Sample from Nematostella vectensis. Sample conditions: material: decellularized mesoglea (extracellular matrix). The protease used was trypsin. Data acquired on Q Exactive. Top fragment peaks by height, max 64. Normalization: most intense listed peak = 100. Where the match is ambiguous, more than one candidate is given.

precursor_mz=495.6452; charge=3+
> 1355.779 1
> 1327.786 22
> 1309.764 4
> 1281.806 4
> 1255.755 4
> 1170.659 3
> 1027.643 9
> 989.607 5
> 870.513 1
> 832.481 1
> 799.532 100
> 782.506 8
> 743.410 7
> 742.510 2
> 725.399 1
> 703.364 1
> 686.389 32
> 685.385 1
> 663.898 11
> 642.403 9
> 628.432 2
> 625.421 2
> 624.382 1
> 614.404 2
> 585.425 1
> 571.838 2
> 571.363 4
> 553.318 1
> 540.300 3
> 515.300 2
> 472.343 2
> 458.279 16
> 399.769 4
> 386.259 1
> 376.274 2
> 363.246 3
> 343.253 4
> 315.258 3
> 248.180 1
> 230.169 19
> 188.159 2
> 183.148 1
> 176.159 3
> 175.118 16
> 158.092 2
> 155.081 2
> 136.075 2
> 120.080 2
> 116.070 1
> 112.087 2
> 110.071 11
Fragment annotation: 175.118 = y1 +R, 742.510 = y4 +PLK[+229.1629], 799.532 = y5 +G, 1027.643 = y7 +LD, 571.838 = y8^2 +D, 343.253 = b1 +[+229.1629]-L, 458.279 = b2 +D, 571.363 = b3 +L, 686.389 = b4 +D, 743.410 = b5 +G, 158.092 = y1-NH3, 628.432 = y3-NH3, 363.246 = y4-NH3^2, 782.506 = y5-NH3, 725.399 = b5-H2O, 315.258 = a1, 155.081 = int(GP), 625.421 = int(GPLK[+229.1629]), 112.087 = imm R-NH3, 230.169 = tag ion
Interpretation: [+229.1629]-LDLDGPLK[+229.1629]R
Assignment confidence: high
Elemental formula: C61[13C]8H119N15[15N]2O18 | Calculated mass: 1483.9128 Da | Intensity explained: 68% | Cleavages seen: 6 of 8 | Observed mass: 1483.914 Da | Order taken from the database: P6-K8